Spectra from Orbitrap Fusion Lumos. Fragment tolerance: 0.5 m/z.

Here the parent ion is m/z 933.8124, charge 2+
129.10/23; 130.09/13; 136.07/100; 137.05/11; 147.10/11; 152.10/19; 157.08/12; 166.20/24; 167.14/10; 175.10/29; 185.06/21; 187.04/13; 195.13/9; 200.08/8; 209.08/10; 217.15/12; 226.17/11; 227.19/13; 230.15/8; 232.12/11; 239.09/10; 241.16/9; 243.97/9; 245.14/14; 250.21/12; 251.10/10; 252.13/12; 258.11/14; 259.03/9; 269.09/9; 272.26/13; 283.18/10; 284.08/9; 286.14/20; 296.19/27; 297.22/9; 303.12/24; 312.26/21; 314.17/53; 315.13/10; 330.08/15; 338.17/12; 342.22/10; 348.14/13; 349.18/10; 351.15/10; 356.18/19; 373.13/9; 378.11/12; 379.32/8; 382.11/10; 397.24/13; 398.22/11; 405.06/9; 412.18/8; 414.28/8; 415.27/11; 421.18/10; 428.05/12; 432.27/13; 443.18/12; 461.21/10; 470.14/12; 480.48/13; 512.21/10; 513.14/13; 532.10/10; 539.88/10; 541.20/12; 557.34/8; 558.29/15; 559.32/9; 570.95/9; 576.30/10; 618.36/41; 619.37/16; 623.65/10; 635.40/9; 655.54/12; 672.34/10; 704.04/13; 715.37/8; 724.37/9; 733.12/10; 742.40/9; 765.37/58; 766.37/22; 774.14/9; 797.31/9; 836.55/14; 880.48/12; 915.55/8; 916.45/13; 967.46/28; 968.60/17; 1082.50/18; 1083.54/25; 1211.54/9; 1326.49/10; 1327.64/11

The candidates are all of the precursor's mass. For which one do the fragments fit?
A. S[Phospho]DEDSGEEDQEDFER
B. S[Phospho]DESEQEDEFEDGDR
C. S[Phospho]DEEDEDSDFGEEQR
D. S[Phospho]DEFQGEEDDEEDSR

Answer: C, S[Phospho]DEEDEDSDFGEEQR.

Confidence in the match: very high, 99%
Fragment matches:
* 175.10 = y1
* 185.06 = b2-98
* 283.18 = b2
* 286.14 = y2-17
* 303.12 = y2
* 314.17 = b3-98
* 412.18 = b3
* 414.28 = y3-18
* 415.27 = y3-17
* 432.27 = y3
* 443.18 = b4-98
* 513.14 = a4
* 541.20 = b4
* 558.29 = b5-98
* 618.36 = y5
* 619.37 = y5 isotope
* 765.37 = y6
* 766.37 = y6 isotope
* 880.48 = y7
* 967.46 = y8
* 968.60 = y8 isotope
* 1082.50 = y9
* 1211.54 = y10
* 1326.49 = y11